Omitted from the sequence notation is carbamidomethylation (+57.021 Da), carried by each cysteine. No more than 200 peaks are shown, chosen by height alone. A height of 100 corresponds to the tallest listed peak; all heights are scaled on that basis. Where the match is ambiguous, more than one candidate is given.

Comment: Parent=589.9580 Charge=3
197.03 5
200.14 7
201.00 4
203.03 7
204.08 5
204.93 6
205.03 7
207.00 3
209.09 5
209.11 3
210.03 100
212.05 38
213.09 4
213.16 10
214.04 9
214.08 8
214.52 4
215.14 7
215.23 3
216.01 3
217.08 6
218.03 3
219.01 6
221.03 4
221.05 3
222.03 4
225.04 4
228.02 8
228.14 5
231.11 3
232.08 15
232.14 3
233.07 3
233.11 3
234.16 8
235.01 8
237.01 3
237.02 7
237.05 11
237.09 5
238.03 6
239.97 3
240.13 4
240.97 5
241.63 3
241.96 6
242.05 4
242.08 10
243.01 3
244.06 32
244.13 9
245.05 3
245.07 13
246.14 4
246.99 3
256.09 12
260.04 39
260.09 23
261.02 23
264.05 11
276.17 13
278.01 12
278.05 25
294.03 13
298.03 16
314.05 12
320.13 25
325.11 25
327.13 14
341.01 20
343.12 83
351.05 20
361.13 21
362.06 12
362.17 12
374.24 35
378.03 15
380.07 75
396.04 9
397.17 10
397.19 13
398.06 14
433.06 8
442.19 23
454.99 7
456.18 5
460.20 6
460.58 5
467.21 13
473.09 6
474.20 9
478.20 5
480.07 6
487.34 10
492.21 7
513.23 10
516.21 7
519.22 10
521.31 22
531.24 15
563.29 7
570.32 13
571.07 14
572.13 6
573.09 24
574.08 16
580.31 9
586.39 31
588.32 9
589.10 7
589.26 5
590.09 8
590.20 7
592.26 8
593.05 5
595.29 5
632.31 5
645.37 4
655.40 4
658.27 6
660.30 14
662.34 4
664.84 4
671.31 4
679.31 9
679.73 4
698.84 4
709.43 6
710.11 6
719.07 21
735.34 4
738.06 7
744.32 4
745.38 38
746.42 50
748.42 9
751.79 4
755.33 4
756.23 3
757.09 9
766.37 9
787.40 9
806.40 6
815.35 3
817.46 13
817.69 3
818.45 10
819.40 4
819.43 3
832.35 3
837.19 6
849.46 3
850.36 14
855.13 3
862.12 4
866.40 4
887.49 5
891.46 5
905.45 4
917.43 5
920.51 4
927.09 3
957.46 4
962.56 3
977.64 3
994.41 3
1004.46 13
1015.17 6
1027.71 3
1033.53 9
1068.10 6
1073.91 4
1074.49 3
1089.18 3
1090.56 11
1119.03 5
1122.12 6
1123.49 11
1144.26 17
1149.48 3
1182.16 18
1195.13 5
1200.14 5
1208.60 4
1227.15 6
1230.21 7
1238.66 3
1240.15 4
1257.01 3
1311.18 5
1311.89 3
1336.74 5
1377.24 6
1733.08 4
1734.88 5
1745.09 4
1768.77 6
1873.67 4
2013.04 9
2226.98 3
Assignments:
| m/z | ion |
|---|---|
| 242.08 | b(3)-H2O+ |
| 244.13 | y(2)-NH3+ |
| 343.12 | b(4)-H2O+ |
| 374.24 | y(3)+ |
| 442.19 | b(5)-H2O+ |
| 460.20 | b(5)+ |
| 513.23 | b(6)-H2O+ |
| 531.24 | b(6)+ |
| 586.39 | y(5)+ |
| 660.30 | b(7)-H2O+ |
| 746.42 | y(6)+ |
| 817.46 | y(7)+ |
| 832.35 | b(9)-H2O+ |
| 850.36 | b(9)+ |
| 1033.53 | y(9)+ |
| 1090.56 | y(10)+ |
Call: DGSTVAFGDTACVLINK (confidence 0.99)
Modifications: only the fixed ones
Formula: C75H122N20O27S
Theoretical neutral mass: 1766.8509 Da
Precursor error: +0.7 ppm
Explained intensity: 17%
Backbone bonds with an ion: 9 of 16
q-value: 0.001
From protein: Large ribosomal subunit protein uL14m (MRPL38, P35996)
Location: 85-101
Residues the ladder does not order: D1-V5, V13-L14, I15-K17

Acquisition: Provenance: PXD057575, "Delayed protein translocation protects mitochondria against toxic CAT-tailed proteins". This sample is of Saccharomyces cerevisiae origin. Recorded for this sample: material: cells; treatment: GFP-Trap pull-down of NS-mtGFP; medium: SLac-Ura with 0.5% galactose; time: 20 h growth; extract: on-bead tryptic digest. The proteins underwent trypsin digestion. MS/MS acquired on impact II. Fragments with a clear isotope pattern were recalculated as singly charged ions.